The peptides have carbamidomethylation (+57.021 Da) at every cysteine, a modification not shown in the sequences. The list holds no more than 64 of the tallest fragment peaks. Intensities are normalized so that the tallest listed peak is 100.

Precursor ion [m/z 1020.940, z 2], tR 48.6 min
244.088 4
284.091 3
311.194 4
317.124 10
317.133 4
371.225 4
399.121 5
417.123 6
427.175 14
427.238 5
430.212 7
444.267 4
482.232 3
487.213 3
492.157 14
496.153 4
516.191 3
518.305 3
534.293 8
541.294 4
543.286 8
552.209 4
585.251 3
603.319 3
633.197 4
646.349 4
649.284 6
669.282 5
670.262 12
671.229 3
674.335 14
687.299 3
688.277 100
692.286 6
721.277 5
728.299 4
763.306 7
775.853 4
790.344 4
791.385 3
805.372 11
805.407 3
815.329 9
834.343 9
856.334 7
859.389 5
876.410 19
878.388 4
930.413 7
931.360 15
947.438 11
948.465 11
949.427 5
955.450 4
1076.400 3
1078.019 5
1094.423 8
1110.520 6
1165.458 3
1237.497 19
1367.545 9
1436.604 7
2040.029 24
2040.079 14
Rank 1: ILNMAMMAAYDQPVDDGEG
Conf.: probable
Elemental formula: C85H133N21O31S3 | Calculated mass: 2039.8638 Da | Share of listed intensity explained: 50% | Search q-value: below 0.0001 | From protein: NADP-dependent malic enzyme (CCNA_03663, A0A0H3CFK2) | Location: 748-766 | Protein's organism: Caulobacter vibrioides | Measured neutral mass: 2039.865 Da
Peak assignments: 688.277 (y(7)), 876.410 (b(8)), 931.360 (y(9)), 674.335 (b(6)), 492.157 (y(5)), 670.262 (y(7)-H2O), 947.438 (b(9)), 805.372 (b(7)), 317.124 (int. NMA), 1367.545 (y(13)), 1094.423 (y(10)), 543.286 (b(5)), 430.212 (int. LNMA), 930.413 (b(9)-NH3), 1110.520 (b(10)), 417.123 (int. DDGE), 859.389 (b(8)-NH3), 1076.400 (y(10)-H2O), 1165.458 (y(11))

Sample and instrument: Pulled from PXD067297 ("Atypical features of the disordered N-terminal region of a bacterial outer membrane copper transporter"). The biological material was derived from Caulobacter vibrioides NA1000. The sample: strain: NA1000; medium: PYE. Protein digestion was performed with trypsin. MS used: timsTOF Pro.